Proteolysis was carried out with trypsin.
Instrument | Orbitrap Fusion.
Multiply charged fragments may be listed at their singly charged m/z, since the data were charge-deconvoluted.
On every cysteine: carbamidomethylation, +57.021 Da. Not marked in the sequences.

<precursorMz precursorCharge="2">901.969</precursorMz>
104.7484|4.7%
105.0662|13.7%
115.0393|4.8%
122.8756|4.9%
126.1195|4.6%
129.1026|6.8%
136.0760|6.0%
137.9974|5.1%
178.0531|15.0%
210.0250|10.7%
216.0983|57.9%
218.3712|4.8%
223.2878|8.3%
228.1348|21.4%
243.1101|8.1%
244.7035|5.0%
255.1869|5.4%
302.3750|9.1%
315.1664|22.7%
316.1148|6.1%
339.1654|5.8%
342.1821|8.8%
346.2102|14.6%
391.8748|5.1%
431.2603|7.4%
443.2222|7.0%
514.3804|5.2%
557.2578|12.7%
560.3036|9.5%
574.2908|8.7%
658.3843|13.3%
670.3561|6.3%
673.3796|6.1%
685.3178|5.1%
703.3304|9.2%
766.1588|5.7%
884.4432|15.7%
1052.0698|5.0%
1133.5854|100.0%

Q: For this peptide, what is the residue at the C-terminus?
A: Lysine (K)

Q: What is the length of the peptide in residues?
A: 16 amino acid residues.

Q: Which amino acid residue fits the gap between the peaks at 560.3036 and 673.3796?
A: Between the peaks lies a gap of 113.0760, matching leucine or isoleucine (L/I), for which the residue mass is 113.0841.

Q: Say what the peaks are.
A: 129.1026 [y(1)-H2O+] | 136.0760 [immonium Y] | 216.0983 [b(2)+] | 228.1348 [internal QV] | 243.1101 [internal QN] | 315.1664 [b(3)+] | 431.2603 [y(4)+] | 443.2222 [b(4)+] | 560.3036 [y(5)+] | 574.2908 [internal PYAEL] | 670.3561 [b(6)+] | 673.3796 [y(6)+] | 703.3304 [internal PYAELE] | 1133.5854 [y(10)+]

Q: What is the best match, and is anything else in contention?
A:
* SQVQNIPYAELEVGQK	confident

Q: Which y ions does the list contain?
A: y4, y5, y6 and y10.

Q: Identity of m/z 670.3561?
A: The ion at m/z 670.3561 is b(6)+, corresponding to the first 6 residues (SQVQNI), charge 1+.

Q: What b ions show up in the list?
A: b2, b3, b4 and b6.